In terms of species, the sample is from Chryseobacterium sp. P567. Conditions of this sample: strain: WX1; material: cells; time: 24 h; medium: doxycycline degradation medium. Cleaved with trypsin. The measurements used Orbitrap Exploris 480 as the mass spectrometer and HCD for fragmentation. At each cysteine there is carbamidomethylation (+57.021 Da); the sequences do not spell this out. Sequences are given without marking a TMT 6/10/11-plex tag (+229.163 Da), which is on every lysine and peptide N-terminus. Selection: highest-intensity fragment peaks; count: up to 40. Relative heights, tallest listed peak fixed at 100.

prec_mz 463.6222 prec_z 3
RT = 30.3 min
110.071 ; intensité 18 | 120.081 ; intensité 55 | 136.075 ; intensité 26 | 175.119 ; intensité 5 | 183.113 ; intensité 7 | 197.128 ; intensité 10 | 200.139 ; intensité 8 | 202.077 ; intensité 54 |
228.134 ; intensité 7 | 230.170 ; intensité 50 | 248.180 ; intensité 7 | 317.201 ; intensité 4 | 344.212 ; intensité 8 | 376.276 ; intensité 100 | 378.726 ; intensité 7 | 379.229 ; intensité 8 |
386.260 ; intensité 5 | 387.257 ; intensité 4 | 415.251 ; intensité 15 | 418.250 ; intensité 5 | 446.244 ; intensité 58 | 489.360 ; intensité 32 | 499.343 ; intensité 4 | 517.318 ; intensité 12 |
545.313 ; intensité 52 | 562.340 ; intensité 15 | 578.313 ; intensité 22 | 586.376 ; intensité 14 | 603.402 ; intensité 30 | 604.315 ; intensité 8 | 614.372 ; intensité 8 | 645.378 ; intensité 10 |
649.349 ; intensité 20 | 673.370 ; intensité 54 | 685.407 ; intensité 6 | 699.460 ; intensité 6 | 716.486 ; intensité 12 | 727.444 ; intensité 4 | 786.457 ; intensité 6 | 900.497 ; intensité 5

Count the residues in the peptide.
Residues: 8.

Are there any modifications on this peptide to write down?
No modification to report.

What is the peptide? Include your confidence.
SEVQLNIK
Confidence in the match: 99%
Next best: none in contention

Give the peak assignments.
200.139 → int(VQ-CO)
228.134 → int(VQ)
230.170 → whole tag
317.201 → b1
376.276 → y1
418.250 → a2
446.244 → b2
489.360 → y2
517.318 → a3
545.313 → b3
586.376 → y3-NH3
603.402 → y3
645.378 → a4
673.370 → b4
699.460 → y4-NH3
716.486 → y4
786.457 → b5
900.497 → b6